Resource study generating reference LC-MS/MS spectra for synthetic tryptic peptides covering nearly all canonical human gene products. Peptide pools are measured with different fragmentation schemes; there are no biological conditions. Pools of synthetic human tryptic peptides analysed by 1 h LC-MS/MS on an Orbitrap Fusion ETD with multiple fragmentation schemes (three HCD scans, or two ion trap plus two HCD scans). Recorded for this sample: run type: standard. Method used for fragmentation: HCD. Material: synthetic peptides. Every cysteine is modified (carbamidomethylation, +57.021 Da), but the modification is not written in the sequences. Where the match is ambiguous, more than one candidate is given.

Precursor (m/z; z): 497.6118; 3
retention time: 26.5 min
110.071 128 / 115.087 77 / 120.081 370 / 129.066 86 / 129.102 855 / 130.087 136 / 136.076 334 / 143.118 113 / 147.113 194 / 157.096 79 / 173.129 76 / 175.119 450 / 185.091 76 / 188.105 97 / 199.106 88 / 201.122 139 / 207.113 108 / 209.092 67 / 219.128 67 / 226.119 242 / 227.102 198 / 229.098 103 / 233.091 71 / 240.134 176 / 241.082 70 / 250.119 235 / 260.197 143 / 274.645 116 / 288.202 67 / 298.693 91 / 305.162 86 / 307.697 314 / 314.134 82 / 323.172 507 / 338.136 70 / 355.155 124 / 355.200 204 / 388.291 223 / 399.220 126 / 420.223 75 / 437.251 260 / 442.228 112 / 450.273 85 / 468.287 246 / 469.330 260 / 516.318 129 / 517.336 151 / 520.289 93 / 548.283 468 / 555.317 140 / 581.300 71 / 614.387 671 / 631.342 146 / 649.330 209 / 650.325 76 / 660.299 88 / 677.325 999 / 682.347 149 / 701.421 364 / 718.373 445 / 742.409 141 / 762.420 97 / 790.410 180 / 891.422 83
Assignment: PPQPQELSPEKLK - very strong, 99%
Modified residues: none | Theoretical neutral mass: 1489.8140 Da | Residues the ladder does not order: P1-Q3
Ions assigned:
110.071 128 (n/a) / 115.087 77 (n/a) / 120.081 370 (n/a) / 129.066 86 (n/a) / 129.102 855 (y1-H2O) / 130.087 136 (y1-NH3) / 136.076 334 (n/a) / 143.118 113 (n/a) / 147.113 194 (y1) / 157.096 79 (n/a) / 173.129 76 (n/a) / 175.119 450 (n/a) / 185.091 76 (n/a) / 188.105 97 (n/a) / 199.106 88 (n/a) / 201.122 139 (n/a) / 207.113 108 (n/a) / 209.092 67 (n/a) / 219.128 67 (n/a) / 226.119 242 (n/a) / 227.102 198 (n/a) / 229.098 103 (n/a) / 233.091 71 (n/a) / 240.134 176 (n/a) / 241.082 70 (n/a) / 250.119 235 (n/a) / 260.197 143 (y2) / 274.645 116 (n/a) / 288.202 67 (n/a) / 298.693 91 (y5-H2O^2+) / 305.162 86 (b3-H2O) / 307.697 314 (y5^2+) / 314.134 82 (int(SPE)) / 323.172 507 (b3) / 338.136 70 (n/a) / 355.155 124 (n/a) / 355.200 204 (int(PEK)) / 388.291 223 (y3) / 399.220 126 (n/a) / 420.223 75 (b4) / 437.251 260 (n/a) / 442.228 112 (int(SPEK)) / 450.273 85 (n/a) / 468.287 246 (n/a) / 469.330 260 (n/a) / 516.318 129 (n/a) / 517.336 151 (y4) / 520.289 93 (a5) / 548.283 468 (b5) / 555.317 140 (n/a) / 581.300 71 (n/a) / 614.387 671 (y5) / 631.342 146 (n/a) / 649.330 209 (a6) / 650.325 76 (n/a) / 660.299 88 (b6-NH3) / 677.325 999 (b6) / 682.347 149 (n/a) / 701.421 364 (y6) / 718.373 445 (n/a) / 742.409 141 (n/a) / 762.420 97 (a7) / 790.410 180 (b7) / 891.422 83 (n/a)